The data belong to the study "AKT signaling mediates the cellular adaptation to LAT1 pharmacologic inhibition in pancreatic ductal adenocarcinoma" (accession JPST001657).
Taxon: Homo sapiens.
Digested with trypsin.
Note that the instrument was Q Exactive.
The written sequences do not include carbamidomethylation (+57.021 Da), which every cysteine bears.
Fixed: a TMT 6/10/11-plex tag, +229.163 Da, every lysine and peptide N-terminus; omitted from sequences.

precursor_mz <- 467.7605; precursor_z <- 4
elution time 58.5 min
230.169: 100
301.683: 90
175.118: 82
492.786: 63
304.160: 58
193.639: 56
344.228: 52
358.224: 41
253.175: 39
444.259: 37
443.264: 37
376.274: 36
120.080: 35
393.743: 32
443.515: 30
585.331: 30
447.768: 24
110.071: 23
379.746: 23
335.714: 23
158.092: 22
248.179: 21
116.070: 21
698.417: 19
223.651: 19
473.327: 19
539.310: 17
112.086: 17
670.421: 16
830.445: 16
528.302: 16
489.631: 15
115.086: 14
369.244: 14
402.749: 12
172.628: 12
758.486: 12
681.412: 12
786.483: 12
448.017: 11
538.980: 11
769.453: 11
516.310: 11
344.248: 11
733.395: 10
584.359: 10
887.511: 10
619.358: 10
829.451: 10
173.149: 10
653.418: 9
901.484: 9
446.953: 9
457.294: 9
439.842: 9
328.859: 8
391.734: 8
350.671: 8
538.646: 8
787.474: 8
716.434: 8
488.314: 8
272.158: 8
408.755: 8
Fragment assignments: 112.086: R-17 immonium, 120.080: F immonium, 158.092: y(1)-17, 175.118: y(1), 193.639: b(1)^2+, 230.169: whole tag, 301.683: b(3)-98^2+, 304.160: y(2), 328.859: y(6)^3+, 350.671: b(3)^2+, 358.224: b(4)-98^2+, 393.743: b(5)-98^2+, 443.264: precursor-98^4+, 443.515: precursor-98^4+ 13C, 444.259: y(5)^2+, 492.786: y(6)^2+, 516.310: b(2)-17, 528.302: y(7)^2+, 584.359: int(PKE), 619.358: y(9)-98^2+, 681.412: int(PPKE), 786.483: b(5)-98, 887.511: y(5)
Candidate peptides: {"RFS(ph)LAPPKEER": "99%"}
Elemental formula: C75[13C]8H137N20[15N]2O24P; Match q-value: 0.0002; Protein match: Protein Daple (CCDC88C, Q9P219); Protein's organism: Homo sapiens; Observed mass: 1867.013 Da; Residues whose order the peaks leave open: F2-S3, P7-E9